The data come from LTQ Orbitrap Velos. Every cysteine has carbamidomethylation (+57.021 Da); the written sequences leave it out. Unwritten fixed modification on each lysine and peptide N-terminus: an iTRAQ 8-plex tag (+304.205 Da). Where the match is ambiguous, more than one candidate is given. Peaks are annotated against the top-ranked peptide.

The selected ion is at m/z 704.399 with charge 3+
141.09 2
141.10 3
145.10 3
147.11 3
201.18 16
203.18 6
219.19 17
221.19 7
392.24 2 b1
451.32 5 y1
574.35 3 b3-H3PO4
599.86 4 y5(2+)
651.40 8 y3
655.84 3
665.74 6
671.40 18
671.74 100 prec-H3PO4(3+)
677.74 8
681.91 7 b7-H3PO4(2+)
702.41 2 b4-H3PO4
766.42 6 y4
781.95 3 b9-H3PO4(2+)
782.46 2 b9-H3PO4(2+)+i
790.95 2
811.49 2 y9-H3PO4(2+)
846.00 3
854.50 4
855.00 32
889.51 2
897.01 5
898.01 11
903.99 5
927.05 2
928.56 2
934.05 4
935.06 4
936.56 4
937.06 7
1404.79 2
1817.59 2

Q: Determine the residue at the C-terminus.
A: K, lysine.

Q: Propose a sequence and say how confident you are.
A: {"SLS[+79.9663]QLKDAEK": 0.98}

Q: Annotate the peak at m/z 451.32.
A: m/z 451.32 is identified as y1, representing the last residue (K), charge 1+.

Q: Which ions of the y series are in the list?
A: y1, y3, y4 and y5.

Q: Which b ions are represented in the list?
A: b1.